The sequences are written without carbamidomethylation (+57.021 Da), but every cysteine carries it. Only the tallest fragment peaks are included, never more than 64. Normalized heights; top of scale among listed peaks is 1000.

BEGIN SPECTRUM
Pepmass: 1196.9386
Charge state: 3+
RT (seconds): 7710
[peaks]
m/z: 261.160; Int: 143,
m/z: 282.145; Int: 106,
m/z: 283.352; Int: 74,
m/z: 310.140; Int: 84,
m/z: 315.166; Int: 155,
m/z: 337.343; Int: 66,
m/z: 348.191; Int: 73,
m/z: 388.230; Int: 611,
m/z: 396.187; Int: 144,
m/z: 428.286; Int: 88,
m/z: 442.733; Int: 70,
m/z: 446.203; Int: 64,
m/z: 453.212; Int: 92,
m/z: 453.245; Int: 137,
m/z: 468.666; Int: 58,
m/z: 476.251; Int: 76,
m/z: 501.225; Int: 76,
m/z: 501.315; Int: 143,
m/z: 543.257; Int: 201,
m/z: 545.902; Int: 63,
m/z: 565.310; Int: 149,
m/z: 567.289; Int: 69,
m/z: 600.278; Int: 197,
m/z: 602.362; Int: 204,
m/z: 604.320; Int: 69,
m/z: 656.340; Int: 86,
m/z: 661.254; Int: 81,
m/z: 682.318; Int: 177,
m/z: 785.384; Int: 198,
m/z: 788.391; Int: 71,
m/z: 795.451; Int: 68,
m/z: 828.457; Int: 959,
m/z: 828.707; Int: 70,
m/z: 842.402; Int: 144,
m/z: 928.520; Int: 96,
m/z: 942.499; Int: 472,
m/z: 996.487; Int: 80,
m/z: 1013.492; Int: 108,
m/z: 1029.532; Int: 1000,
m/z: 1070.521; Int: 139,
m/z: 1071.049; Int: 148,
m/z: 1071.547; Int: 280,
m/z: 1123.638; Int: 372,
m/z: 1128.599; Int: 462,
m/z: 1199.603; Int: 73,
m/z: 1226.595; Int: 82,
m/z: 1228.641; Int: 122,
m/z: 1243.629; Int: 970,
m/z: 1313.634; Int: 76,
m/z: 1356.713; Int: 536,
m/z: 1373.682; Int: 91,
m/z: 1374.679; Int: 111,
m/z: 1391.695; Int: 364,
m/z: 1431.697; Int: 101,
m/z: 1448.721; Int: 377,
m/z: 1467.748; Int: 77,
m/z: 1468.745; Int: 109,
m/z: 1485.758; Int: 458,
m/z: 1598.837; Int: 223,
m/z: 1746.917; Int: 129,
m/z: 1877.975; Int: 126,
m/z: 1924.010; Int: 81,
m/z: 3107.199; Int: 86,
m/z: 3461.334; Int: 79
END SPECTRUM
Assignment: LFSKPQNLNDAYGPPSNFLEIDVSNPETIGVGR, 0.99
Chemical formula: C160H246N42O52
Precursor error: +1.2 ppm
Matched intensity: 74%
Bond coverage: 17 of 32
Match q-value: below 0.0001
Protein match: Sorting nexin 3 (snx3, A0A8P4GB98)
Location: 11-43
Protein's organism: Dicentrarchus labrax
Stretches of unproven order: L1-F2, K4-L8, N9-A11, P14-F18, P26-E27, G30-R33
Fragment matches: {"388.230": "y4", "501.315": "y5", "602.362": "y6", "828.457": "y8", "942.499": "y9", "1029.532": "y10", "1128.599": "y11", "1243.629": "y12", "1356.713": "y13", "1485.758": "y14", "1598.837": "y15", "1071.049": "y20²⁺", "261.160": "b2", "348.191": "b3", "928.520": "b8", "1228.641": "b11", "1391.695": "b12", "1448.721": "b13", "1226.595": "y12-NH3", "1467.748": "y14-H2O", "1373.682": "b12-H2O", "1374.679": "b12-NH3", "1431.697": "b13-NH3", "282.145": "internal-PPS", "396.187": "internal-PPSN", "446.203": "internal-PSNF", "453.245": "internal-PQNL", "543.257": "internal-PPSNF", "567.289": "internal-PQNLN", "656.340": "internal-PPSNFL", "682.318": "internal-PQNLND", "1071.547": "y20²⁺ iso1", "1468.745": "y14-H2O iso1"}

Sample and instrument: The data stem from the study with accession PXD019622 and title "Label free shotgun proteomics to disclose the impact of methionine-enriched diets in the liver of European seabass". The sample analysed here came from Dicentrarchus labrax. The sample: material: liver; time: 85 days of feeding. The proteins underwent trypsin digestion. Data were collected on Q Exactive.